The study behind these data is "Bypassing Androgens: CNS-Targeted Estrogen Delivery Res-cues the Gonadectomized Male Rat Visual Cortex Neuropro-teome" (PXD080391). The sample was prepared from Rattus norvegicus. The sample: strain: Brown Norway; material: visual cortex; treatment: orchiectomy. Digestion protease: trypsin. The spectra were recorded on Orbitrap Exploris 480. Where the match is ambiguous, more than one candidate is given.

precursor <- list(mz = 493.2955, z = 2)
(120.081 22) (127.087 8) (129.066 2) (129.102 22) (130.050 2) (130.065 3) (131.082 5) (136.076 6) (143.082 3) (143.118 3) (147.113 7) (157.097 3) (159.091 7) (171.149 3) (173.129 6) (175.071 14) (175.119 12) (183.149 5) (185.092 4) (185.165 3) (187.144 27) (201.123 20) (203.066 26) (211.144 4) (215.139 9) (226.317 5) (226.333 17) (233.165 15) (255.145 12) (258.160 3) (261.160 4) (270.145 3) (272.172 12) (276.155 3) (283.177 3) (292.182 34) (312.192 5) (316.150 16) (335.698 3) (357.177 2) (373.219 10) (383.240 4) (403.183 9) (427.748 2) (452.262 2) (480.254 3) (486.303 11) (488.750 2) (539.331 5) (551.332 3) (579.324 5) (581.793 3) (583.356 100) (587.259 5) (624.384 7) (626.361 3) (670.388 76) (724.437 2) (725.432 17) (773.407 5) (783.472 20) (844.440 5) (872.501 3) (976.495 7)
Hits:
#1 LFTGLAHVK (90%)
Molecular formula: C47H76N12O11
Calculated monoisotopic mass: 984.5757 Da
Precursor error: +0.8 ppm
Share of listed intensity explained: 15%
Species: Rattus norvegicus
Interpreted peaks:
(120.081 22)(imm. F) (127.087 8)(n/a) (129.066 2)(n/a) (129.102 22)(y1-H2O) (130.050 2)(n/a) (130.065 3)(n/a) (131.082 5)(n/a) (136.076 6)(n/a) (143.082 3)(n/a) (143.118 3)(n/a) (147.113 7)(y1) (157.097 3)(n/a) (159.091 7)(n/a) (171.149 3)(n/a) (173.129 6)(n/a) (175.071 14)(n/a) (175.119 12)(n/a) (183.149 5)(n/a) (185.092 4)(n/a) (185.165 3)(n/a) (187.144 27)(n/a) (201.123 20)(n/a) (203.066 26)(n/a) (211.144 4)(n/a) (215.139 9)(n/a) (226.317 5)(n/a) (226.333 17)(n/a) (233.165 15)(a2) (255.145 12)(n/a) (258.160 3)(n/a) (261.160 4)(b2) (270.145 3)(n/a) (272.172 12)(n/a) (276.155 3)(n/a) (283.177 3)(n/a) (292.182 34)(n/a) (312.192 5)(n/a) (316.150 16)(n/a) (335.698 3)(n/a) (357.177 2)(n/a) (373.219 10)(n/a) (383.240 4)(y3) (403.183 9)(n/a) (427.748 2)(y8-H2O++) (452.262 2)(n/a) (480.254 3)(n/a) (486.303 11)(n/a) (488.750 2)(n/a) (539.331 5)(n/a) (551.332 3)(n/a) (579.324 5)(n/a) (581.793 3)(n/a) (583.356 100)(n/a) (587.259 5)(n/a) (624.384 7)(y6) (626.361 3)(n/a) (670.388 76)(n/a) (724.437 2)(n/a) (725.432 17)(y7) (773.407 5)(n/a) (783.472 20)(n/a) (844.440 5)(n/a) (872.501 3)(y8) (976.495 7)(n/a)
Likely interfering peptide: SDISPLTPR (2+), giving y1 (175.119); b2 (203.066); y2 (272.172); b3 (316.150); y3 (373.219); b4 (403.183); y4 (486.303); y5 (583.356); y6 (670.388); y7 (783.472)